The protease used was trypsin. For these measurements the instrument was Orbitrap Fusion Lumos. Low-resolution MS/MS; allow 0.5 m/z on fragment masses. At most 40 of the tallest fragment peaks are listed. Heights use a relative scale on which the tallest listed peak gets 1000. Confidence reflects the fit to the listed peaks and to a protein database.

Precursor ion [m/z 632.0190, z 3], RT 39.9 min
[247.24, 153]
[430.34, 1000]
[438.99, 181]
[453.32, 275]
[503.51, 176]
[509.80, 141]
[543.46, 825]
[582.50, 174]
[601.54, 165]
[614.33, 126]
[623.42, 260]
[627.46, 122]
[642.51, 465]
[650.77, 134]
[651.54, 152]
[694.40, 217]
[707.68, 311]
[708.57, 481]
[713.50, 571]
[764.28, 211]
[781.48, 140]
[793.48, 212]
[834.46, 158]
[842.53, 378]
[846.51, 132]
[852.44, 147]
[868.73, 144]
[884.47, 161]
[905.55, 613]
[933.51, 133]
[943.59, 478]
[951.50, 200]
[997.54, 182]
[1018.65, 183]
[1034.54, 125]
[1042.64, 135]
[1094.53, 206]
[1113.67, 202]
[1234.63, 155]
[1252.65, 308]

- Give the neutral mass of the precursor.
  1893.035 Da, which is the difference m/z − 1.00728 multiplied by 3.

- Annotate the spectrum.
  y4 at 430.34 | y5 at 543.46 | y6 at 642.51 | y7 at 713.50 | y8 at 842.53 | y9 at 943.59 | y10 at 1042.64 | y11 at 1113.67 | y12 2+ at 614.33 | y18 2+ at 868.73 | b9 at 781.48 | b10 at 852.44 | b11 at 951.50 | b14 at 1252.65 | b10-H2O at 834.46 | b11-H2O at 933.51 | b12-H2O at 1034.54 | b13-H2O 2+ at 582.50 | b14-H2O at 1234.63

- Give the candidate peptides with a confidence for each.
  {"GTPSGPNGIAVTEAVLGVVR": "99%"}

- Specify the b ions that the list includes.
  b9, b10, b11 and b14.